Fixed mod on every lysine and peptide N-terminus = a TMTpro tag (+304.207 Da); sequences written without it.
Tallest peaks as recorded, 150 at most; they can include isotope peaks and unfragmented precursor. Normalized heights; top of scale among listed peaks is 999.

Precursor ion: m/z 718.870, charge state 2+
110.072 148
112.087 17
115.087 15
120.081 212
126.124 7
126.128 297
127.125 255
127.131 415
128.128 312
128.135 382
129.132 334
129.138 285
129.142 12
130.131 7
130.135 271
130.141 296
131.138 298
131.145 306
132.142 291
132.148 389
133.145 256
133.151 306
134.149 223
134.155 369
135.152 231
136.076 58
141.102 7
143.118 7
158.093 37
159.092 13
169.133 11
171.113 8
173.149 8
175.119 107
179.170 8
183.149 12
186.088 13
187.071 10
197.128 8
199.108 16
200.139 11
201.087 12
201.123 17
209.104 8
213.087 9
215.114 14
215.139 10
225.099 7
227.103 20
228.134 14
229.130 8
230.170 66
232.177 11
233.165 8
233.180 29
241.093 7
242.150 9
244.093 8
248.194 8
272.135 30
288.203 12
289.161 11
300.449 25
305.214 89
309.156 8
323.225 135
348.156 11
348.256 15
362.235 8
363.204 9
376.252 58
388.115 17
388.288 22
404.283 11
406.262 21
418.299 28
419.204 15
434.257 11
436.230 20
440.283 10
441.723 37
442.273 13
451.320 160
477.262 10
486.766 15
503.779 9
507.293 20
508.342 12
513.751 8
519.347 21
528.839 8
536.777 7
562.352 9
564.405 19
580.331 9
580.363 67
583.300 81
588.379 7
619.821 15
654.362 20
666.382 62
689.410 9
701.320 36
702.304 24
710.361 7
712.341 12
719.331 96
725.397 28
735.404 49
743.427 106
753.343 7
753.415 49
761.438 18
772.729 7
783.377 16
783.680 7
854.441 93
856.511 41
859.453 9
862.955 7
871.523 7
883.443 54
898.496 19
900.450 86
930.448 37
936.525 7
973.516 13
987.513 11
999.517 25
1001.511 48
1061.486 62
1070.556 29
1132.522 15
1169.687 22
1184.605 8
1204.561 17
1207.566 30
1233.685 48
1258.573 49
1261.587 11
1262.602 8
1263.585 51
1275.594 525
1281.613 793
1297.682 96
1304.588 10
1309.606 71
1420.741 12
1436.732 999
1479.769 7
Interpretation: AMFAEFFGGR
Confidence: 0.99
Share of listed intensity explained: 66%
Bonds covered: 8 of 9
Protein match: DnaJ homolog subfamily B member 1 (DNAJB1, P25685)
Location: 100-109
Protein's organism: Homo sapiens
Precursor neutral mass: 1435.725 Da
Peptide ends: one end was not made by the enzyme
Explained peaks:
imm R-17	112.087
imm F	120.081
reporter ion	126.124
reporter ion	126.128
reporter ion	127.125
reporter ion	127.131
reporter ion	128.128
reporter ion	128.135
reporter ion	129.132
reporter ion	129.138
reporter ion	129.142
reporter ion	130.131
reporter ion	130.135
reporter ion	130.141
reporter ion	131.138
reporter ion	131.145
reporter ion	132.142
reporter ion	132.148
reporter ion	133.145
reporter ion	133.151
reporter ion	134.149
reporter ion	134.155
reporter ion	135.152
y1-17	158.093
y1	175.119
y2-17	215.114
y3-17	272.135
y3	289.161
whole tag	305.214
a1	348.256
b1	376.252
y4-17	419.204
y4	436.230
b2	507.293
y5	583.300
b3	654.362
prec-17(2+)	710.361
y6	712.341
b4	725.397
y7	783.377
b5	854.441
y8	930.448
a6	973.516
b6	1001.511
y9	1061.486
prec	1436.732

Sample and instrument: The sample derives from Homo sapiens. Enzymatic digestion was performed using trypsin. Tandem mass spectra were obtained on Q Exactive HF-X. Fragment m/z values are singly charged equivalents where a charge could be assigned, and as recorded otherwise.